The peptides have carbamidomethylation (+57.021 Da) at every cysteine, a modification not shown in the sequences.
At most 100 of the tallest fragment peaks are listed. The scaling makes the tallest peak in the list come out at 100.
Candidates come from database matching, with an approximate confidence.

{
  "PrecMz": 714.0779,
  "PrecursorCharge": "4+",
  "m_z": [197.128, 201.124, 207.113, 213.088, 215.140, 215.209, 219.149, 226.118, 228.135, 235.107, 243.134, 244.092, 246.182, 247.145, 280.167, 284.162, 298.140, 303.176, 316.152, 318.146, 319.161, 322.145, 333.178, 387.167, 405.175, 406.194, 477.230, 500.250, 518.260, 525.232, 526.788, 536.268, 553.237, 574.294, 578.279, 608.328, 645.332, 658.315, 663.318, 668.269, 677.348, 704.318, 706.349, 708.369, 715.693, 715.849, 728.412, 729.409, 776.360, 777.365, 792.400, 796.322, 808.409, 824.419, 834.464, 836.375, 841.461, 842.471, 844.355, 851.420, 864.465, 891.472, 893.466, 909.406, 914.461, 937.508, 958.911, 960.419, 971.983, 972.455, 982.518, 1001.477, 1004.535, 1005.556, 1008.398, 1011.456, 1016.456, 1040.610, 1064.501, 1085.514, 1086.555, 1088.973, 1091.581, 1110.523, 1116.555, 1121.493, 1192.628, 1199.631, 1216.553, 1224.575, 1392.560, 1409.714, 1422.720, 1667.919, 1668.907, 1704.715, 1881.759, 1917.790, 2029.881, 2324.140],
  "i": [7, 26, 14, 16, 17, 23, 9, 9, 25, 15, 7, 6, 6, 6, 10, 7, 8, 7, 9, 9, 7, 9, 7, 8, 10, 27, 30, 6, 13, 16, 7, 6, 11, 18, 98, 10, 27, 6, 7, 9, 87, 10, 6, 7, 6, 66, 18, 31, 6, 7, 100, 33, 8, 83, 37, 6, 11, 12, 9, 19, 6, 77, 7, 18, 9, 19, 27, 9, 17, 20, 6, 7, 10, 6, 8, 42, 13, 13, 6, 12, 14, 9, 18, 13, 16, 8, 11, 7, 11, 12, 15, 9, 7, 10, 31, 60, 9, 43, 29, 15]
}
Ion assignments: 319.161 y3, 406.194 y4, 477.230 y5, 518.260 y10-17(2+), 525.232 int PTNPD, 553.237 b6, 578.279 y6, 668.269 b7, 677.348 y7, 796.322 b8, 824.419 y8, 844.355 b15-17(2+), 909.406 b9, 937.508 y9, 958.911 b17(2+), 1088.973 b19(2+), 1392.560 b12, 1704.715 b15, 2029.881 b18
Best match: GHGDSVDQLCWHPTNPDLFVTASGDK (prob. 0.99)
Modifications: only the fixed ones
Calculated monoisotopic mass: 2852.2824 Da
Precursor mass error: +0.0 ppm
Protein: THO complex subunit 3 (thoc3, Q6AXK9)
Species: Danio rerio
Observed mass: 2852.282 Da
Residues whose order the peaks leave open: G1-V6, C10-H12, P13-N15, P16-D17, G24-K26

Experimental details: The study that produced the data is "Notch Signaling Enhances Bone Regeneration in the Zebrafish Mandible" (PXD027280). Species: Danio rerio. Experimental condition: material: regenerating mandible tissue. Protease for the digest: trypsin. Analysis was carried out on Q Exactive HF. Fragment peaks have been charge-reduced to 1+ wherever their charge could be determined.